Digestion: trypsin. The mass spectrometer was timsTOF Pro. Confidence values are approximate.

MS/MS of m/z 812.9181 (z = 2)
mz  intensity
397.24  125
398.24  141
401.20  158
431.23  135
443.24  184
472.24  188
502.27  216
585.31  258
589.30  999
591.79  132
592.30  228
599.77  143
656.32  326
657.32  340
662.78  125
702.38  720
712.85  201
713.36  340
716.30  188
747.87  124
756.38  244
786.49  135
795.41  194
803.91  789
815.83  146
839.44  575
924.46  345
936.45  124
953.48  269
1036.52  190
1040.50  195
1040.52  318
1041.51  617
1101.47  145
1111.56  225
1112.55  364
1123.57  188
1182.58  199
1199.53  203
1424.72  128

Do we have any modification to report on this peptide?
None.

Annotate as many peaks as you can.
y4+ at 431.23, y5+ +A at 502.27, y6+ +S at 589.30, y7+ +I at 702.38, y8+ +H at 839.44, y9+ +N at 953.48, y10+ +S at 1040.52, y11+ +A at 1111.56, y12+ +A at 1182.58, y12++ at 591.79, y13++ +E at 656.32, y14+ +I at 1424.72, y14++ at 712.85, y15++ +S at 756.38, b4+ at 443.24, b6+ +AA at 585.31, b10+ at 1036.52, b11+ +S at 1123.57, y9-NH3+ at 936.45, y15-NH3++ at 747.87, parent-H2O++ at 803.91, SIEA internal at 401.20, y14++ isotope at 713.36

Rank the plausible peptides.
LSIEAASNHISAGAQR
Assignment confidence: 99%

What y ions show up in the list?
y4, y5, y6, y7, y8, y9, y10, y11, y12, y13, y14 and y15.